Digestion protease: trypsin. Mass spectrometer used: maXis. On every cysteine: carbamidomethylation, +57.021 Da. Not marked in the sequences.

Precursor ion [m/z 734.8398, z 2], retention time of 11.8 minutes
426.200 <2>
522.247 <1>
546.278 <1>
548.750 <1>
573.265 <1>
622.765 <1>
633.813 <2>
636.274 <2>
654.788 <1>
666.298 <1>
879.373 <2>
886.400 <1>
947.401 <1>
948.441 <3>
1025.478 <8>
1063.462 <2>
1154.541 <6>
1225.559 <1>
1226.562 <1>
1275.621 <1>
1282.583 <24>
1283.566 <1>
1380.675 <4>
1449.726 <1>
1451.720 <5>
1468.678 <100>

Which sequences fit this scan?
SVGAEFNKDDCVK, 99%

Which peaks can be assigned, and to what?
b5-H2O = 426.200, b6-H2O = 573.265, y5 = 636.274, b9 = 948.441, y8 = 1025.478, b10 = 1063.462, y9 = 1154.541, y10 = 1225.559, y10 iso1 = 1226.562, y11 = 1282.583, precursor = 1468.678

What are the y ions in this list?
y5, y8, y9, y10 and y11.

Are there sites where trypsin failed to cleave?
Missed after K8; count 1.

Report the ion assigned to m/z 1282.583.
The peak at m/z 1282.583 is y11: the last 11 residues (GAEFNKDDCVK), charge 1+.